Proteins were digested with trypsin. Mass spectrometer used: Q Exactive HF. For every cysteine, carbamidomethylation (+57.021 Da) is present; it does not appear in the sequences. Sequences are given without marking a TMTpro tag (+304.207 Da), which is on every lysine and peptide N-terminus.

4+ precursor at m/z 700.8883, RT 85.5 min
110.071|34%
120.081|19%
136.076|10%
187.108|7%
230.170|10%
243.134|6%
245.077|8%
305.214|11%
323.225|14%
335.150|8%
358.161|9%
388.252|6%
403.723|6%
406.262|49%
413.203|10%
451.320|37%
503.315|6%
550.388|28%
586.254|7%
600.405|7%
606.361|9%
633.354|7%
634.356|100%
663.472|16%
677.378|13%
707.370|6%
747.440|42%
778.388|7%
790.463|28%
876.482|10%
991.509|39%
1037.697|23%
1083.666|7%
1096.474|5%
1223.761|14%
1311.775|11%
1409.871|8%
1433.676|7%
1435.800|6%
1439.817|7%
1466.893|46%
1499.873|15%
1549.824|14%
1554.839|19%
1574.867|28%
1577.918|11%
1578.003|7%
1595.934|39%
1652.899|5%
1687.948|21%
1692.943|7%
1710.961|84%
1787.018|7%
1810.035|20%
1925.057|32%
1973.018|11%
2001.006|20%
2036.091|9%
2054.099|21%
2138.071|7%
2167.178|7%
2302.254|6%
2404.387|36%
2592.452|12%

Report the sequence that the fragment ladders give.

Charge 4+ and m/z 700.8883 put the neutral mass of the precursor at 2799.524 Da.

Beginning at water plus a proton (19.018), read the y ions from the C-terminus:
y1 451.320: +432.302 = K(+304.21)
y2 550.388: +99.068 = V
y3 663.472: +113.084 = L/I
y? 1083.666: +420.194 = a gap, not read here
y? 1409.871: +326.205 = a gap, not read here
y? 1466.893: +57.022 = G
y? 1595.934: +129.041 = E
y? 1710.961: +115.027 = D
y? 1810.035: +99.074 = V
y? 1925.057: +115.022 = D
y? 2054.099: +129.042 = E
y? 2167.178: +113.079 = L/I
Subtract the last y ion from the whole peptide (MH+): 633.35 = a gap, not read here

b ladder, starting at 1.007 for a proton, read from the N-terminus:
b1 406.262: +405.255 = T with the terminal +304.21
b2 503.315: +97.053 = P
b3 634.356: +131.041 = M
b4 747.440: +113.084 = L/I
b5 876.482: +129.042 = E
b6 991.509: +115.027 = D
b? 2001.006: +1009.497 = a gap, not read here
b? 2138.071: +137.065 = H
MH+ less water exceeds the last b ion by 644.45, corresponding to a gap, not read here

Across the two ladders, b 2001.006 to the complement of y 1083.666: 283.13 = possibly P + W (order not shown)

The steps fix TPMLEDVDEG<gap 326.205><gap 283.13>HLVK, where a mass stands for residues that they leave open. Leu and Ile weigh the same, so both are written L.

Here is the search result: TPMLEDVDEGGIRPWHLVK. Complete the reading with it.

Gap 326.205 -> GIR (326.207)
Gap 283.13 -> PW (283.132)
The peptide's calculated mass is 2799.524 Da.

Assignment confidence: firm
Interpreted peaks: 634.356 b3, 1710.961 y12, 406.262 b1, 1466.893 y10, 747.440 b4, 1595.934 y11, 991.509 b6, 451.320 y1, 110.071 imm H, 1925.057 y14, 550.388 y2, 2054.099 y15, 1810.035 y13, 2001.006 b15, 663.472 y3, 1577.918 y11-H2O, 1973.018 a15, 305.214 tag ion, 876.482 b5, 606.361 a3, 358.161 LED internal, 2036.091 y15-H2O, 1409.871 y9, 245.077 ED internal, 2138.071 b16, 1083.666 y6, 2167.178 y16, 633.354 PWHLV internal, 1692.943 y12-H2O, 586.254 PMLED internal, 243.134 LE internal, 503.315 b2